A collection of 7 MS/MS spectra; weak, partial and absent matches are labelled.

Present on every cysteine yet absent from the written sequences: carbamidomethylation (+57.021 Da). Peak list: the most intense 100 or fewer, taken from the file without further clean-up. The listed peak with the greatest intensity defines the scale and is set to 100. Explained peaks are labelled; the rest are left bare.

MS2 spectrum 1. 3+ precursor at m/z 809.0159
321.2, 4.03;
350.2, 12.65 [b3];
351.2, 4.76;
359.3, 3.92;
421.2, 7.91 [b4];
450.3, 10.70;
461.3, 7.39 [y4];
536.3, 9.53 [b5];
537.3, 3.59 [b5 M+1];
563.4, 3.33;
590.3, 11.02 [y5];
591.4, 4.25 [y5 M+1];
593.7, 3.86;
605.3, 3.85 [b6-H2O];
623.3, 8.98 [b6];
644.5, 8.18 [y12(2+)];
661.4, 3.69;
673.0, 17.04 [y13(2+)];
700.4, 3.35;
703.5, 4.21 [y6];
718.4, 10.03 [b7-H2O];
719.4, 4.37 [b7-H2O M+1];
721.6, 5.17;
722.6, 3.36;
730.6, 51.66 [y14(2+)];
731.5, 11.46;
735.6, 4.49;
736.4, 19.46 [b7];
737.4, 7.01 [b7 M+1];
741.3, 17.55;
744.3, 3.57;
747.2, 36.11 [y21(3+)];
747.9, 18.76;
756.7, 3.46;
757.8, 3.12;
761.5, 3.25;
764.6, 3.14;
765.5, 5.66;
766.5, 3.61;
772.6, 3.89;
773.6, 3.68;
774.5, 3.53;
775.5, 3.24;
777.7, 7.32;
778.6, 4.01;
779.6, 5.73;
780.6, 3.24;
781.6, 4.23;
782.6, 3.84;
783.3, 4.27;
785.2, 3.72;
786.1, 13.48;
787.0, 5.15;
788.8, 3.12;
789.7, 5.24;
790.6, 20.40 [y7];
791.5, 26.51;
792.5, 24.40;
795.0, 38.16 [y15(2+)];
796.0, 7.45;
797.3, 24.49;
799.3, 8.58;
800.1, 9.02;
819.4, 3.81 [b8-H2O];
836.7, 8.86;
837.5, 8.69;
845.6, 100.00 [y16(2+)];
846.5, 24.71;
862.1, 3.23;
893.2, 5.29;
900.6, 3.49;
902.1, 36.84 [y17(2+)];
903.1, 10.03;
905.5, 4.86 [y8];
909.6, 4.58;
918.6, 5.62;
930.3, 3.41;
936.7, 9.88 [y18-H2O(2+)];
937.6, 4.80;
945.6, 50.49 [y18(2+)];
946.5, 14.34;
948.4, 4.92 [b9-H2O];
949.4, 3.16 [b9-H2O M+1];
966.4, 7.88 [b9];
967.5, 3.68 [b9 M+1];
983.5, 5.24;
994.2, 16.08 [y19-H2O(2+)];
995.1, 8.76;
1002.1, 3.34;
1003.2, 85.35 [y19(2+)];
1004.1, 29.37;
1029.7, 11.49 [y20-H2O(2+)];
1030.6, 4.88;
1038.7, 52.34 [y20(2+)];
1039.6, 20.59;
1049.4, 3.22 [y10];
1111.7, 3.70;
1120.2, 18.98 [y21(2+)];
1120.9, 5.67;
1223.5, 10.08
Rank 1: ADYADSLTEN[+0.9840]GTHGSDSLESAQR
Posterior probability: 95%
Modifications: deamidation on N10
Theoretical neutral mass: 2424.0313 Da
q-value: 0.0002
Stretches of unproven order: A1-D2, T12-H13, G14-S15, S20-R23

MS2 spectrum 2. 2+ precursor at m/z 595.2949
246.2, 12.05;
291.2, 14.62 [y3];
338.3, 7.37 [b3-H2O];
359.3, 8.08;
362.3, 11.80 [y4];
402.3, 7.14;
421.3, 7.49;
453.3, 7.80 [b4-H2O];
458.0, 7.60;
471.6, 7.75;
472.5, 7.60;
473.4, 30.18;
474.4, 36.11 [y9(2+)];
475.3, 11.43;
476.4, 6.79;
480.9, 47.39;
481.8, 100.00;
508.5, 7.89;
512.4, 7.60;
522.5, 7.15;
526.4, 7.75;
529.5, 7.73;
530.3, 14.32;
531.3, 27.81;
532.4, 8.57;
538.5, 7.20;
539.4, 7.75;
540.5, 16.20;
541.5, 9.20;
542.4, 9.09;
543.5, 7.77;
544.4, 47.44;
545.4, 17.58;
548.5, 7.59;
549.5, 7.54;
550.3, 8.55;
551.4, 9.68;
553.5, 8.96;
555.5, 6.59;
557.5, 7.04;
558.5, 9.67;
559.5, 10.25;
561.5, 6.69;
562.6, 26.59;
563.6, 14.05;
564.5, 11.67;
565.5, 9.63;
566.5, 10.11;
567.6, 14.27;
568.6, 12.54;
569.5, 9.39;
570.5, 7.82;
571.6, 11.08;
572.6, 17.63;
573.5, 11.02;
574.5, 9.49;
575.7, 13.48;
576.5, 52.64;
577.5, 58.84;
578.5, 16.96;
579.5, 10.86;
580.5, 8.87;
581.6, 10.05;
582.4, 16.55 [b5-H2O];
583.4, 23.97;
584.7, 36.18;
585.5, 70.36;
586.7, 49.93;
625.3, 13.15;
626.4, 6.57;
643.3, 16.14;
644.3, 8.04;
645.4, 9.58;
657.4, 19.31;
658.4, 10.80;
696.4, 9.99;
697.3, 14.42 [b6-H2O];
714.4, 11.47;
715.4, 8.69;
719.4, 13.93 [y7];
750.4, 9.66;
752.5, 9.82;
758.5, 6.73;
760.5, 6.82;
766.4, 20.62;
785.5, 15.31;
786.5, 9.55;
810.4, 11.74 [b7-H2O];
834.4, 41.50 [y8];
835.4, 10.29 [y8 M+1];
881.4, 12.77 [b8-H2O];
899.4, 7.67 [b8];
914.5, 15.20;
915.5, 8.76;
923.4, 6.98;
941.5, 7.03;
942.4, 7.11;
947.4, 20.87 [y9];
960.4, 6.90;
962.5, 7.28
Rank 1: Q[+0.9840]IIDEDLASGK
Posterior probability: 98%
Modifications: deamidation on Q1
Theoretical neutral mass: 1188.5874 Da
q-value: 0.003
Stretches of unproven order: Q1-I2, E5-L7, S9-K11

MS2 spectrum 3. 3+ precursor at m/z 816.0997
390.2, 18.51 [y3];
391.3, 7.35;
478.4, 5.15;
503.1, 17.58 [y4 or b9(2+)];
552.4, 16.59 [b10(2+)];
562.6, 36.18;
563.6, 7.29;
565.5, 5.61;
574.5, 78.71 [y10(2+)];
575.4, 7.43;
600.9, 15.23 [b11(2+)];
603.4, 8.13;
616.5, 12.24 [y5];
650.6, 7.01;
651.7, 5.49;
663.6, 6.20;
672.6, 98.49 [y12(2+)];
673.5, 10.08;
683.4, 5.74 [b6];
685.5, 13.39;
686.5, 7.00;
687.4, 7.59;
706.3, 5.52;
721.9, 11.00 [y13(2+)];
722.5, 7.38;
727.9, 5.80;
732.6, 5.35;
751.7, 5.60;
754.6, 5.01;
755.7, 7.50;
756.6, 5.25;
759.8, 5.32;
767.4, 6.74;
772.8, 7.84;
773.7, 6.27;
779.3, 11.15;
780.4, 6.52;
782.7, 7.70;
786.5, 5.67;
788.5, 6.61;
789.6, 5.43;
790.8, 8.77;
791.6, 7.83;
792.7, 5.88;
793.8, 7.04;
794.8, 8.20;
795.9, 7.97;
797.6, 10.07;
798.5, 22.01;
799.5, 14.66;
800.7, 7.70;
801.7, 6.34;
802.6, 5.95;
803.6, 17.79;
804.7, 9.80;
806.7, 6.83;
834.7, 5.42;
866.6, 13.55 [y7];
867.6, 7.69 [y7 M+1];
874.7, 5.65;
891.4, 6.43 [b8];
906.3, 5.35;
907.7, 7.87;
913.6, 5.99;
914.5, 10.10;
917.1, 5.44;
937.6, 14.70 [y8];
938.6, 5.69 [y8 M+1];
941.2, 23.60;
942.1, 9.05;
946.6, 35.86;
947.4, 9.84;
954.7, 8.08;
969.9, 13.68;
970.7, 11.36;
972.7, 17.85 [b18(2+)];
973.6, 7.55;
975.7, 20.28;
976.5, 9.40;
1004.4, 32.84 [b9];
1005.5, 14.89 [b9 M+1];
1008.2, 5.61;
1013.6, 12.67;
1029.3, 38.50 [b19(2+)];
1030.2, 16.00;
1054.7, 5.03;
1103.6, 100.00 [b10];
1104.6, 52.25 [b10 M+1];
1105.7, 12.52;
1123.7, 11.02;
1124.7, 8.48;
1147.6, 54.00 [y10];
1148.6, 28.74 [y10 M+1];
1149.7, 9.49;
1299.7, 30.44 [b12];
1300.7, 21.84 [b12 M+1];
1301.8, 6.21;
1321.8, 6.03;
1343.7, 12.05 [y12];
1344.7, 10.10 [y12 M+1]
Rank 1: ENT[-18.0106]QEVHAIVPVPIASYLLNEK
Posterior probability: 35%
Other contenders: E[-18.0106]NTQEVHAIVPVPIASYLLNEK 25%; ENTQE[-18.0106]VHAIVPVPIASYLLNEK 25%
Localization is not certain.

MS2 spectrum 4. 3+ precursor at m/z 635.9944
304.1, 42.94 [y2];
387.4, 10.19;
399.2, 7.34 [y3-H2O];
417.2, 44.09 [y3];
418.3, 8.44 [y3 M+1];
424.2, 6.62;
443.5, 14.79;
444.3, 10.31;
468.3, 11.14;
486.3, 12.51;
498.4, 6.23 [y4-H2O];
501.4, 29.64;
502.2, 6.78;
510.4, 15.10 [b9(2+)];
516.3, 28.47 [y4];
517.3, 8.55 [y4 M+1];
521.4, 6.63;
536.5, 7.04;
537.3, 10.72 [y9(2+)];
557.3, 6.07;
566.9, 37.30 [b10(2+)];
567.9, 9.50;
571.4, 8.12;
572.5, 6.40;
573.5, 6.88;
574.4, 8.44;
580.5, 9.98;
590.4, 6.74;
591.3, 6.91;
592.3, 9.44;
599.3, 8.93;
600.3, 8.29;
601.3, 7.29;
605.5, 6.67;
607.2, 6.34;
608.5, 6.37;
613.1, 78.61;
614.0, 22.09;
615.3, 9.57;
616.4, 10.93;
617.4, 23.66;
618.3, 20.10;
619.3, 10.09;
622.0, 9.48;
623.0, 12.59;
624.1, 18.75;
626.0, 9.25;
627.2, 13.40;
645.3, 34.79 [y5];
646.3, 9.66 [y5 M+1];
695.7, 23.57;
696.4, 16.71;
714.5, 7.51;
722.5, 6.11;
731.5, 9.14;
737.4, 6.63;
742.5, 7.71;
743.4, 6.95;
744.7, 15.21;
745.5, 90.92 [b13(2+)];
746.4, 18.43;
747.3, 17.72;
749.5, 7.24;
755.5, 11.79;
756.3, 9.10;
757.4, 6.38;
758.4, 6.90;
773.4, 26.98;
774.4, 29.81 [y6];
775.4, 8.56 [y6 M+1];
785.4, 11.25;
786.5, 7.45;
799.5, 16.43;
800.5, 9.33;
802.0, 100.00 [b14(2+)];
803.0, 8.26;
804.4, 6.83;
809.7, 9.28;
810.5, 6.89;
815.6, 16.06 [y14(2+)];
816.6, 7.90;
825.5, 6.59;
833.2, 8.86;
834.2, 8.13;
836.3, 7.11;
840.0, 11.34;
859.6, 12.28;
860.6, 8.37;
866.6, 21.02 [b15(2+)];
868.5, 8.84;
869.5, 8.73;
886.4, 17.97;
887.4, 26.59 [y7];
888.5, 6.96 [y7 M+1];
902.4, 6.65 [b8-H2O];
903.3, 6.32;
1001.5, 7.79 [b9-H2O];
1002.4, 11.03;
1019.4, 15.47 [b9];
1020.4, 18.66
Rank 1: FEINELSSVIQ[+0.9840]EVLER
Posterior probability: 85%
Other contenders: FEIN[+0.9840]ELSSVIQEVLER 5%
Localization is not certain.
Modifications: deamidation on Q11
Theoretical neutral mass: 1904.9731 Da
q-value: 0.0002
Stretches of unproven order: F1-E2, I3-S7, S8-V9

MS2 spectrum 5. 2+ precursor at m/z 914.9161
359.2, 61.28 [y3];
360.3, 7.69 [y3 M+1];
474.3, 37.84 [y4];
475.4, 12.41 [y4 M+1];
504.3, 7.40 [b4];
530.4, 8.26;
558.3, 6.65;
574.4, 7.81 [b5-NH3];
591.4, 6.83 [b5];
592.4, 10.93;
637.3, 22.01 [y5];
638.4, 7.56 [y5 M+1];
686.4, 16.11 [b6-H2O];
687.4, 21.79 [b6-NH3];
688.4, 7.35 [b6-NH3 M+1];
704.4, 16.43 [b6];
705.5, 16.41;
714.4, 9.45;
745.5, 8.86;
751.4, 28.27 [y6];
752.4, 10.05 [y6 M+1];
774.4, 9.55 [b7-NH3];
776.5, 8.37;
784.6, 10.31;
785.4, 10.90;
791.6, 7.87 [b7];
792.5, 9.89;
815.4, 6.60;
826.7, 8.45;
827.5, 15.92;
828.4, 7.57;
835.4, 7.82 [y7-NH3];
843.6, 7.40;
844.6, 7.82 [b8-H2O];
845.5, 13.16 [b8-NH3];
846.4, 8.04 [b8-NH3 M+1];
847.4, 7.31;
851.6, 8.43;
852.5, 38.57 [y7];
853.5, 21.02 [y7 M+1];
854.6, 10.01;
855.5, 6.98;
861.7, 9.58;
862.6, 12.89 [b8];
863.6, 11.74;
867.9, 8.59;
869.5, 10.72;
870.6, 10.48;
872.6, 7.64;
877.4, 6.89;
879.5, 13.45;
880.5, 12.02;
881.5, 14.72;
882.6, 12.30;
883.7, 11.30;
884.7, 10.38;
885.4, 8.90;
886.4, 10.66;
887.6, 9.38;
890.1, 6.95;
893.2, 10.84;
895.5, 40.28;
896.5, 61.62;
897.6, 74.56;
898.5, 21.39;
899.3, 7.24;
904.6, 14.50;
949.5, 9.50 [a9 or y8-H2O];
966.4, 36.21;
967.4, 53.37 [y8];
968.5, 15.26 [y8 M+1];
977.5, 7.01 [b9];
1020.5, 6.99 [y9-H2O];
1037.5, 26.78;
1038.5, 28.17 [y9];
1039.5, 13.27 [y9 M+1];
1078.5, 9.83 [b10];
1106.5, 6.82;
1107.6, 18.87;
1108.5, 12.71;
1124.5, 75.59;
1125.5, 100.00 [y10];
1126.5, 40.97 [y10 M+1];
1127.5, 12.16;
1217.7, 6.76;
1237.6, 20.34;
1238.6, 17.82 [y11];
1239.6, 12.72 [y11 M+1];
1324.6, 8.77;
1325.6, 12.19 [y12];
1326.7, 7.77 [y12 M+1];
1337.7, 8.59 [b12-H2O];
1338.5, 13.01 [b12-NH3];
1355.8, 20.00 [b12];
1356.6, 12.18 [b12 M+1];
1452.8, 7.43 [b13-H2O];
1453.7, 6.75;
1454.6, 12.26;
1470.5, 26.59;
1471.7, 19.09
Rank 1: FIDQSISAN[+0.9840]TNYDPSR
Posterior probability: 75%
Other contenders: FIDQ[+0.9840]SISANTNYDPSR 15%
Localization is not certain.

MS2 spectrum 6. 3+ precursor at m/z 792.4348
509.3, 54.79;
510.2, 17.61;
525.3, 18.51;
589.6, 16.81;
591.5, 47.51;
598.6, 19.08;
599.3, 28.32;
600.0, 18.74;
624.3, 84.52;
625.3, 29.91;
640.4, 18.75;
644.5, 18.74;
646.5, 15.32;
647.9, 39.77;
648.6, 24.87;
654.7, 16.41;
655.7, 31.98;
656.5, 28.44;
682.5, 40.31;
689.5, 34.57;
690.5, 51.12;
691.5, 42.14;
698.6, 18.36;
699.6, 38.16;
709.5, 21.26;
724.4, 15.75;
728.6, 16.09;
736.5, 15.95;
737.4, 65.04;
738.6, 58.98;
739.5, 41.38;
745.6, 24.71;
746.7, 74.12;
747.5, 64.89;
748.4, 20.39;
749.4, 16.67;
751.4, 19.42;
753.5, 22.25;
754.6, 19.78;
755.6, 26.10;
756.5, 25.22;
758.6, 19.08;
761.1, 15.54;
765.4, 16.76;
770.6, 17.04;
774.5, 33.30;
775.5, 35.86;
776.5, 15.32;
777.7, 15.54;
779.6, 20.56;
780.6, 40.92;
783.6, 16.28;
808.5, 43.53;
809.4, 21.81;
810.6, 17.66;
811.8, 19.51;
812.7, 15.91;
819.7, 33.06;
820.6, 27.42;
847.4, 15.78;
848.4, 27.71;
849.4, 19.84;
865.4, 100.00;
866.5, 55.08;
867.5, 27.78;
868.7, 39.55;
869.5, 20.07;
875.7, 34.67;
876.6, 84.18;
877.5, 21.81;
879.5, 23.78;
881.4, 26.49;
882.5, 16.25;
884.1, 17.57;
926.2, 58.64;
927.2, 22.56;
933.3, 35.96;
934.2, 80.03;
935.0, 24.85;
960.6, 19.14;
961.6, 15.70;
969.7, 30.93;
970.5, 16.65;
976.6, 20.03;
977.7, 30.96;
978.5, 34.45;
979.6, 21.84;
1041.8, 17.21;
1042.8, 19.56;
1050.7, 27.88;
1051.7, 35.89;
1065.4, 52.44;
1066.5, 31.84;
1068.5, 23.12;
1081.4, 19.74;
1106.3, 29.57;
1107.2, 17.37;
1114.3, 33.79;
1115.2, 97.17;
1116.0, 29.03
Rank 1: unidentified

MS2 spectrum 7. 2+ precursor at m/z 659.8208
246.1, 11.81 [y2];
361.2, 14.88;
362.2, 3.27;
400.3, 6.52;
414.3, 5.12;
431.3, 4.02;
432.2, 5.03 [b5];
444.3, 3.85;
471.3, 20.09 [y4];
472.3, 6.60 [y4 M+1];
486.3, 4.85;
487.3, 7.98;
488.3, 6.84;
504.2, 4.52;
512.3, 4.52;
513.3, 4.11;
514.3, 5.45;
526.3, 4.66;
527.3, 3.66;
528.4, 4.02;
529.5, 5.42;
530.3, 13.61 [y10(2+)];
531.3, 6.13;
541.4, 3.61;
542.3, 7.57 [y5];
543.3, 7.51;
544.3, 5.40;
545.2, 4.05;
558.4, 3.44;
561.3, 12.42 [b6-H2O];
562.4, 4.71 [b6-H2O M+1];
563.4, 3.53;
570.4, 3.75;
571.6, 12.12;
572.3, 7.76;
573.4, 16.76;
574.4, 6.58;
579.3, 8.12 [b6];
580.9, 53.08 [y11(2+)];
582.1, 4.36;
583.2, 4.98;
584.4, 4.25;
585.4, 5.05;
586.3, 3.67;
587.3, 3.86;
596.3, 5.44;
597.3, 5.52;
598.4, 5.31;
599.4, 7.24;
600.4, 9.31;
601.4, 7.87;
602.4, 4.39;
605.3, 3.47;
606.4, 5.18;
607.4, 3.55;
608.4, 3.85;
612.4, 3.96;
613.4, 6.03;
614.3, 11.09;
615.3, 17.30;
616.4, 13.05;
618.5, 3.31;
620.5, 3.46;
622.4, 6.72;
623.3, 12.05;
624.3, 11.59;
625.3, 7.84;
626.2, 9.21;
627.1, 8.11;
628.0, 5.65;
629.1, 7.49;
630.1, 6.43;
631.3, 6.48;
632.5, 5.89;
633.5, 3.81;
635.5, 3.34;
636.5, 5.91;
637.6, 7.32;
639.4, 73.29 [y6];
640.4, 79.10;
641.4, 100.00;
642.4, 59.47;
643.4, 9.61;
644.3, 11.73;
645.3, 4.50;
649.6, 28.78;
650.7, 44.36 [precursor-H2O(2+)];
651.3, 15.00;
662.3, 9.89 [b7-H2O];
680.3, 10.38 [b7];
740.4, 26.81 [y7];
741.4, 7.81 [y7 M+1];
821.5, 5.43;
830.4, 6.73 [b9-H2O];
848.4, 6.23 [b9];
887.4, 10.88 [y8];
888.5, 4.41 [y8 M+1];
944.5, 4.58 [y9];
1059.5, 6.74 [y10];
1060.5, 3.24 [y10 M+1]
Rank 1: SATN[+0.9840]GFTPAPQAR
Posterior probability: 99%
Modifications: deamidation on N4
Theoretical neutral mass: 1317.6313 Da
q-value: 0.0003
Stretches of unproven order: S1-A2, P10-Q11, A12-R13

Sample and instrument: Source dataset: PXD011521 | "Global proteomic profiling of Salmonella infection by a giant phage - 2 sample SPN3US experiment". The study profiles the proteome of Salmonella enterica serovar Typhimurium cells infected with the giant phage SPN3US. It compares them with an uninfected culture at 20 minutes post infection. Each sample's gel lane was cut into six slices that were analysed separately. The proteins were cleaved with trypsin. Spectra from LTQ Orbitrap Velos. Low-resolution MS/MS; allow 0.5 m/z on fragment masses.